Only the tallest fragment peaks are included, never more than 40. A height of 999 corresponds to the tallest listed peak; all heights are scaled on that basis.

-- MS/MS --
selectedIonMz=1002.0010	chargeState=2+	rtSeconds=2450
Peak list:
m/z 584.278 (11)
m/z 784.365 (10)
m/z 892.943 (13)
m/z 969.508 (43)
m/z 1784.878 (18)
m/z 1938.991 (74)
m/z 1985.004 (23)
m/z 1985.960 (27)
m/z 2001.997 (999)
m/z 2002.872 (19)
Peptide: AFHIDEALNGM(ox)AIDKWR (0.60)
Measured neutral mass: 2001.987 Da
Assigned peaks: 1784.88 is y15, 892.94 is y15++, 584.28 is b5, 784.37 is b7

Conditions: The sample was prepared from Chryseobacterium nematophagum. Sample conditions: material: culture supernatant (secreted proteins); time: overnight culture; extract: TCA precipitation. Enzyme: trypsin. Spectra were acquired on timsTOF HT.